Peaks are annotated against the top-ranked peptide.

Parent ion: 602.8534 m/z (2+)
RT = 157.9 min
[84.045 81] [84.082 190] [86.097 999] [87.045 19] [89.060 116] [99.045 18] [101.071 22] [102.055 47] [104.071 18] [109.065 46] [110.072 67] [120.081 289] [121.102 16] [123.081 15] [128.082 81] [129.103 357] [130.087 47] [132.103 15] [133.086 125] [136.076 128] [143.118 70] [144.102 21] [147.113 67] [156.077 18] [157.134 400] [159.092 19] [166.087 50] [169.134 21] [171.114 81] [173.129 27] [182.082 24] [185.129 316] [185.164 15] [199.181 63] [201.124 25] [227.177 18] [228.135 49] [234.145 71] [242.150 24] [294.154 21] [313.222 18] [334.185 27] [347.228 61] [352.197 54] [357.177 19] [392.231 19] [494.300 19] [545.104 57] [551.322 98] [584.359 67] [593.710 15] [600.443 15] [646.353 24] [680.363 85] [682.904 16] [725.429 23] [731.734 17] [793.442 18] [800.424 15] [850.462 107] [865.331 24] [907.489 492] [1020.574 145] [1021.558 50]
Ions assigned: immonium E-H2O = 84.045 | immonium K-NH3 = 84.082 | immonium L/I = 86.097 | immonium E = 102.055 | immonium F = 120.081 | y1-H2O = 129.103 | y1-NH3 = 130.087 | internal IG-CO = 143.118 | y1 = 147.113 | a2 = 157.134 | internal IG = 171.114 | internal LS-CO = 173.129 | b2 = 185.129 | internal LI-CO = 199.181 | internal LS = 201.124 | internal LI = 227.177 | internal IGG = 228.135 | y2 = 234.145 | y3 = 347.228 | internal GGLE = 357.177 | y4 = 494.300 | y5 = 551.322 | y6 = 680.363 | y7 = 793.442 | y8 = 850.462 | y9 = 907.489 | y10 = 1020.574
Possible peptides: {"ALIGGLEGFLSK": 0.99}
Chemical formula: C56H93N13O16 | Bond coverage: 10 of 11 | Protein: Pentatricopeptide repeat-containing protein 1, mitochondrial (PTCD1, O75127) | Position in protein: 466-477 | Organism: Homo sapiens

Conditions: Taxonomy: Homo sapiens. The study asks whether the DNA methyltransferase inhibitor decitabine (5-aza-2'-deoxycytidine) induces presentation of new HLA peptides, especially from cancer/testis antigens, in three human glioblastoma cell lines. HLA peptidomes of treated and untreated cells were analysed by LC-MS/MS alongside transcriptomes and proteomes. The data were collected using HCD fragmentation.